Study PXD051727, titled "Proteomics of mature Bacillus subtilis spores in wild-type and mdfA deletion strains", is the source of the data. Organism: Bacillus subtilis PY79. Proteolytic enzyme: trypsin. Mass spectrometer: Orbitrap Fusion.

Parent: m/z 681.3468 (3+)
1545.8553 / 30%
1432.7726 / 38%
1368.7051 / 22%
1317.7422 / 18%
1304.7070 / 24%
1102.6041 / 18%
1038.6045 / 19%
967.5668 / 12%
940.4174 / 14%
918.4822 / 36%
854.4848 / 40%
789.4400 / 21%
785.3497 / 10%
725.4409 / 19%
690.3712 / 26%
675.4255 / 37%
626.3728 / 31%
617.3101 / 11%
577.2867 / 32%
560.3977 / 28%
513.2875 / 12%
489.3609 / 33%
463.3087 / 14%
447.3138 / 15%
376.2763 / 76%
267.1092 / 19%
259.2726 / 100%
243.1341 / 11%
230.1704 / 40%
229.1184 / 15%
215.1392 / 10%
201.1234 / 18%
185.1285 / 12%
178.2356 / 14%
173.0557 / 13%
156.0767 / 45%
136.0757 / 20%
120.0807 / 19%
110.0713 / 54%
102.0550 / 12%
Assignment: (tmt)-EM(ox)ALVEIAHELFEEH
ID confidence: 90%
Calculated monoisotopic mass: 2041.0029 Da
Precursor mass error: +7.7 ppm
Matched intensity: 51%
Bonds covered: 7 of 14
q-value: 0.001
Species: Bacillus subtilis
Observed mass: 2041.019 Da
Residues whose order the peaks leave open: E1-A3, I7-A8, H9-E10, L11-E14
Fragment annotation:
1545.8553 / 30% <?>
1432.7726 / 38% <?>
1368.7051 / 22% <b10>
1317.7422 / 18% <?>
1304.7070 / 24% <b10-CH4SO>
1102.6041 / 18% <b8>
1038.6045 / 19% <b8-CH4SO>
967.5668 / 12% <b7-CH4SO>
940.4174 / 14% <y7>
918.4822 / 36% <b6>
854.4848 / 40% <b6-CH4SO>
789.4400 / 21% <b5>
785.3497 / 10% <y6-H2O>
725.4409 / 19% <b5-CH4SO>
690.3712 / 26% <b4>
675.4255 / 37% <?>
626.3728 / 31% <b4-CH4SO>
617.3101 / 11% <?>
577.2867 / 32% <b3>
560.3977 / 28% <?>
513.2875 / 12% <b3-CH4SO>
489.3609 / 33% <?>
463.3087 / 14% <?>
447.3138 / 15% <?>
376.2763 / 76% <?>
267.1092 / 19% <y2-H2O>
259.2726 / 100% <?>
243.1341 / 11% <?>
230.1704 / 40% <tag ion>
229.1184 / 15% <?>
215.1392 / 10% <?>
201.1234 / 18% <?>
185.1285 / 12% <?>
178.2356 / 14% <?>
173.0557 / 13% <?>
156.0767 / 45% <y1>
136.0757 / 20% <?>
120.0807 / 19% <imm(F)>
110.0713 / 54% <imm(H)>
102.0550 / 12% <imm(E)>